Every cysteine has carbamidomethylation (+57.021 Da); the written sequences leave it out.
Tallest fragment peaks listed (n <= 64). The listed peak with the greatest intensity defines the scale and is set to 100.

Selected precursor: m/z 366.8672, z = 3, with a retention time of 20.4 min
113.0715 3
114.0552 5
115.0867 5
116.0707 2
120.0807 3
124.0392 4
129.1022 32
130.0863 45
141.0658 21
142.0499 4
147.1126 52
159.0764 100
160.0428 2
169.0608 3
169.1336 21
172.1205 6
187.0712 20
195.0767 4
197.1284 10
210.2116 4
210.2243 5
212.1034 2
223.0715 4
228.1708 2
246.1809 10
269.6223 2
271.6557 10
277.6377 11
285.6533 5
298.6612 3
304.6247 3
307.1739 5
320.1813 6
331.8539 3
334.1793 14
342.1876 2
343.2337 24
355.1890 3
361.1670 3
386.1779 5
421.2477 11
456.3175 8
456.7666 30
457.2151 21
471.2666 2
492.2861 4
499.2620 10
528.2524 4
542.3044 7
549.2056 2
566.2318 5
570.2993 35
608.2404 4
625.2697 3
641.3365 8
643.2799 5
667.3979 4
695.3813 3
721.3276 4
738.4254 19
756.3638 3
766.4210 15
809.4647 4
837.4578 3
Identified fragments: y1-H2O+ = 129.1022; y1-NH3+ = 130.0863; y1+ = 147.1126; a2+ = 159.0764; b2-H2O+ = 169.0608; int. PV-CO = 169.1336; y3++ = 172.1205; b2+ = 187.0712; int. PV = 197.1284; y2-H2O+ = 228.1708; y2+ = 246.1809; int. ANR = 342.1876; y3+ = 343.2337; int. NRD = 386.1779; y7++ = 421.2477; y4+ = 456.3175; y8++ = 456.7666; int. ANRD = 457.2151; y9++ = 492.2861; int. NRDL = 499.2620; b5+ = 528.2524; b6-H2O+ = 625.2697; b6+ = 643.2799; b7+ = 756.3638
Proposed peptide: DAANRDLPVK
Confidence in the match: 0.99
Mods: none; Molecular formula: C46H79N15O16; Calculated monoisotopic mass: 1097.5829 Da; Share of listed intensity explained: 64%; Cleavages seen: 8 of 9; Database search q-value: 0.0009; Neutral mass: 1097.580 Da

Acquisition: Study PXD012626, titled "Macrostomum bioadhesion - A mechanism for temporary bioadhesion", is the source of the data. Biological source: Macrostomum lignano. Footprint, tail tissue or PNA pull-down proteins reduced (DTT), alkylated (iodoacetamide), digested with trypsin, chymotrypsin, V8, LysC or LysN, ZipTip C18 cleanup; nano-HPLC C18 column coupled to Q Exactive. Sample details: strain: DV1; material: adhesive footprints. Proteins were cut into peptides with trypsin. Note that the data were acquired on Q Exactive with HCD fragmentation.